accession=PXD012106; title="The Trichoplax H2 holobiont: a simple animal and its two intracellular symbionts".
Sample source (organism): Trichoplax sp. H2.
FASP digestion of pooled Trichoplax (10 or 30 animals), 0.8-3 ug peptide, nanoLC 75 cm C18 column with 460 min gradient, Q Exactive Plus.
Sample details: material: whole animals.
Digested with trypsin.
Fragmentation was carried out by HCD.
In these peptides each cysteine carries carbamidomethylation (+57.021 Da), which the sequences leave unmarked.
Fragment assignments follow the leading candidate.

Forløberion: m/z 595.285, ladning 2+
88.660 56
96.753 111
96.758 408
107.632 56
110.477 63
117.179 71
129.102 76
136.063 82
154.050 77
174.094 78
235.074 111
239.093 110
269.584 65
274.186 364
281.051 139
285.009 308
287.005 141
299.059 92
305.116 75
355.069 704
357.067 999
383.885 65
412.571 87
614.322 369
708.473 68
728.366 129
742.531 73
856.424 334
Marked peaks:
614.322 y5
274.186 y2
856.424 y8
728.366 y6
Proposed peptide: VSM(ox)GANPQDVR (confidence 0.90)
Formula: C47H80N16O18S
Explained intensity: 23%
Backbone bonds with an ion: 4 of 10
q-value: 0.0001
Protein: Heat shock protein 60 (TRIADDRAFT_54071, B3RR11)
Location: 132-142
Precursor neutral mass: 1188.555 Da
Residues whose order the peaks leave open: V1-M3, G4-A5, P7-D9, V10-R11